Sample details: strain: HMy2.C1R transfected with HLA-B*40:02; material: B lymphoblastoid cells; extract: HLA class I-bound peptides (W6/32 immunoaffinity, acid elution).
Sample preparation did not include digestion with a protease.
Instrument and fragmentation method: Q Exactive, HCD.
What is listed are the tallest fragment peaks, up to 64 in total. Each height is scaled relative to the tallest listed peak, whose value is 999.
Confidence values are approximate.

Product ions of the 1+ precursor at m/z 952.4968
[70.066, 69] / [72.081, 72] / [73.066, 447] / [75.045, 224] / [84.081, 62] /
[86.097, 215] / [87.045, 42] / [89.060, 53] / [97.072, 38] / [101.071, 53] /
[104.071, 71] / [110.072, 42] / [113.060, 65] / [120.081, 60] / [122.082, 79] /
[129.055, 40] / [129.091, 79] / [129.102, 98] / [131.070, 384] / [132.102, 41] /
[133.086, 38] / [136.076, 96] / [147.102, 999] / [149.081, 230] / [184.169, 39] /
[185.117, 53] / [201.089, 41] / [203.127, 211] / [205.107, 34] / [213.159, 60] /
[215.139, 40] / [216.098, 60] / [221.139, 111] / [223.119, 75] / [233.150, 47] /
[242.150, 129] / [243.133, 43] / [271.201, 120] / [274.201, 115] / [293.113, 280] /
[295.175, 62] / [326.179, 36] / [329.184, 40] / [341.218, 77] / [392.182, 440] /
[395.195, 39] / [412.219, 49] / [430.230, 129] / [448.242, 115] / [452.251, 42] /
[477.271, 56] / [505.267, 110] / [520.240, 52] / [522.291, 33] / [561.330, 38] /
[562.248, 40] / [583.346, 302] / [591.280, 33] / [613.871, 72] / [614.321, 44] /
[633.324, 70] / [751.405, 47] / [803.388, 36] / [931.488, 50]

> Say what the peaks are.
72.081 is imm V; 86.097 is imm L/I; 101.071 is imm Q; 132.102 is y1; 136.076 is imm Y; 215.139 is y2-18; 233.150 is y2; 293.113 is b2; 329.184 is int. IQS; 341.218 is int. VIQ; 392.182 is b3; 430.230 is y4-18; 448.242 is y4; 477.271 is a4; 505.267 is b4; 561.330 is y5; 633.324 is b5; 803.388 is b7-18

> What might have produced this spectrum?
YEVIQSTL
Probability: 0.99

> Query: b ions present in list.
b2, b3, b4 and b5.

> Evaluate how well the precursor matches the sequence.
The m/z should be 952.4986 in theory, so the error is -1.9 ppm.